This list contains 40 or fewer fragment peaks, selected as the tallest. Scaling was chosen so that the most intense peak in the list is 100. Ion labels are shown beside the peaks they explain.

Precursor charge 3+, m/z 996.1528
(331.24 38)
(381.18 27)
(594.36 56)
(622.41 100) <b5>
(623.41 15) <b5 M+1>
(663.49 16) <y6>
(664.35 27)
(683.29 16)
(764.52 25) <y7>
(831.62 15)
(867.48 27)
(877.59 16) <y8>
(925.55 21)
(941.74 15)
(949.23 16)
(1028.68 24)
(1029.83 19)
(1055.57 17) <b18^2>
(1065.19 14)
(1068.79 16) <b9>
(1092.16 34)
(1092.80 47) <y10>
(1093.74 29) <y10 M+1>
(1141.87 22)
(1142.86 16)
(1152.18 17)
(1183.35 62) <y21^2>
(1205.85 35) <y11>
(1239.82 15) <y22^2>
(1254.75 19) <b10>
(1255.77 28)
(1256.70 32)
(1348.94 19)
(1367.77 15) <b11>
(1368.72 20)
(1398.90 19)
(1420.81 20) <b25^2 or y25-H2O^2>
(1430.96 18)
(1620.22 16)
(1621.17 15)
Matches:
- KYC[Carbamidomethyl]GIPGEYWLGNDKISQLTNM[Oxidation]GPTK (prob. 90%)
PTMs: carbamidomethylation on C3 and oxidation on M22; Formula: C132H204N34O41S2; Mass error: +0.0 ppm; Observed mass: 2985.437 Da; Order taken from the database: K1-G4, P6-Y9, G12-K15, S17-Q18, N21-K26

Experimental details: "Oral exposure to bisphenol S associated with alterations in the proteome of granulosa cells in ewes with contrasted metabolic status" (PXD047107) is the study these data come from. organism=Ovis aries. Recorded for this sample: strain: Ile-de-France; material: granulosa cells from preovulatory follicles; fraction: gel band 3. The digest was prepared with trypsin. The mass spectrometer was LTQ Orbitrap Velos. MS2 resolution: low (0.5 m/z tolerance).